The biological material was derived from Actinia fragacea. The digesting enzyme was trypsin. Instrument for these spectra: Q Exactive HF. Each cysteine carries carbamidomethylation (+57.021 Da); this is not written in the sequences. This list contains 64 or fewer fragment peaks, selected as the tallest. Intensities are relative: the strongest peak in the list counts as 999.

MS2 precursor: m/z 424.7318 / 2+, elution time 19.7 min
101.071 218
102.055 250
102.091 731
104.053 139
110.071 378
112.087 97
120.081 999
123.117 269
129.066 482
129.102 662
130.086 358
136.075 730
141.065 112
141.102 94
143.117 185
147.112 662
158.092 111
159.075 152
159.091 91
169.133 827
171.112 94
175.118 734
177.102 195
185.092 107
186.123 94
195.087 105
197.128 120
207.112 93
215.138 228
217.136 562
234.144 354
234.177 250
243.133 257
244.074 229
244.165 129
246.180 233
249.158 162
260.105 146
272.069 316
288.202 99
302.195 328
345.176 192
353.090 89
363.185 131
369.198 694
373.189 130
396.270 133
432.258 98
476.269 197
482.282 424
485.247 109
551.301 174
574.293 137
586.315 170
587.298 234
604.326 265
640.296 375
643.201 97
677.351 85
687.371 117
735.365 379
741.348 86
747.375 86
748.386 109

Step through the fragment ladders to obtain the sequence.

Precursor (2+) at m/z 424.7318: neutral mass 847.449 Da.

y fragments, read from the C-terminus, starting with one water and one proton (19.018):
y1 147.112: +128.094 = K
y2 234.144: +87.032 = S
y3 363.185: +129.041 = E
y4 476.269: +113.084 = L/I
y5 604.326: +128.057 = Q
y6 735.365: +131.039 = M
Difference between MH+ and the last y ion: 113.09 = L/I

The match is the peptide LMQIESK. Its calculated mass is 847.447 Da. The mass differences alone cannot distinguish L from I.

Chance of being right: 0.99
What each peak is:
129.102 y1-H2O
147.112 y1
217.136 a2
735.365 y6
130.086 y1-NH3
234.144 y2
604.326 y5
102.055 imm(E)
587.298 y5-NH3
101.071 imm(Q)
476.269 y4
345.176 y3-H2O
586.315 y5-H2O
104.053 imm(M)
363.185 y3
373.189 b3